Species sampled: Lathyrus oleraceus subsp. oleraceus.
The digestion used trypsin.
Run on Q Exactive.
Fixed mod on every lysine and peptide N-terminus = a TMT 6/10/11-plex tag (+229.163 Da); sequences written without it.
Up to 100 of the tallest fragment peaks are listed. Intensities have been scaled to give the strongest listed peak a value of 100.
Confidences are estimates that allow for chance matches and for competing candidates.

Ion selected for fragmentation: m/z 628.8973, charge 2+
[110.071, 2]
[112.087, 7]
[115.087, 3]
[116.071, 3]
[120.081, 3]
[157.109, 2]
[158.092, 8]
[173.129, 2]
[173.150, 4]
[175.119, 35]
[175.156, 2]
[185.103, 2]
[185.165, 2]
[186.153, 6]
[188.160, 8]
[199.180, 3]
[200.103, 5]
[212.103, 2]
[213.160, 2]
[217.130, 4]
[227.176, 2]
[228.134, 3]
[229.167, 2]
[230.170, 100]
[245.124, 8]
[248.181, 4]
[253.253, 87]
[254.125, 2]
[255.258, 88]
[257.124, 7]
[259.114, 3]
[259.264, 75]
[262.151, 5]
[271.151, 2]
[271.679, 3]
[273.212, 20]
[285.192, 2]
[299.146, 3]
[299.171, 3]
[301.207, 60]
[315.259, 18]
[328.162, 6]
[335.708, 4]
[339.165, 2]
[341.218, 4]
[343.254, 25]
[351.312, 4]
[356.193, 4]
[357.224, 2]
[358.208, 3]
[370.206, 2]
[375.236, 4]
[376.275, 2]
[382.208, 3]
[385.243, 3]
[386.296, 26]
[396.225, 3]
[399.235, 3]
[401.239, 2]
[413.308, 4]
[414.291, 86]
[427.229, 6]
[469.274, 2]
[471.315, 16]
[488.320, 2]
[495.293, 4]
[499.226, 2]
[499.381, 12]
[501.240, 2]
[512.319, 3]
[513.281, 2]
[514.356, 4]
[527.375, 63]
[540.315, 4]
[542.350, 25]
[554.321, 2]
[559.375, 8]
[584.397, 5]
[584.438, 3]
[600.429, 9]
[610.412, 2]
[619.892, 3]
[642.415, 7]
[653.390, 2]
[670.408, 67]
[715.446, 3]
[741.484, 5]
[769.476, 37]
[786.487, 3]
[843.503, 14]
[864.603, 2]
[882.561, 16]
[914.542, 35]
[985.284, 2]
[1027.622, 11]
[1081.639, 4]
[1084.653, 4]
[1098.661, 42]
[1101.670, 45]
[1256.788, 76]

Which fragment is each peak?
175.119 (y1 +R), 262.151 (y2 +S), 375.236 (y3 +L), 488.320 (y4 +L), 715.446 (y6 +QV), 786.487 (y7 +A), 843.503 (y8 +G), 914.542 (y9 +A), 343.254 (b1 +L), 414.291 (b2 +A), 471.315 (b3 +G), 542.350 (b4 +A), 670.408 (b5 +Q), 769.476 (b6 +V), 882.561 (b7 +L), 157.109 (y1-H2O), 158.092 (y1-NH3), 245.124 (y2-NH3), 357.224 (y3-H2O), 358.208 (y3-NH3), 285.192 (y5-H2O++), 315.259 (a1), 386.296 (a2), 514.356 (a4), 642.415 (a5), 741.484 (a6), 619.892 (parent-H2O++), 1256.788 (parent), 200.103 (internal AGA), 257.124 (internal GAQ), 299.171 (internal AQV), 328.162 (internal AGAQ), 341.218 (internal QVL), 356.193 (internal GAQV), 112.087 (immonium R-NH3), 230.170 (whole tag)

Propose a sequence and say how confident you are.
LAGAQVLLSR (0.99)

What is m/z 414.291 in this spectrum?
m/z 414.291: b2, the first 2 residues (LA), charge 1+.

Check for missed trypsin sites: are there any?
There are none.

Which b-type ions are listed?
b1, b2, b3, b4, b5, b6 and b7.

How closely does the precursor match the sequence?
The calculated m/z is 628.8980, so the error is -1.2 ppm.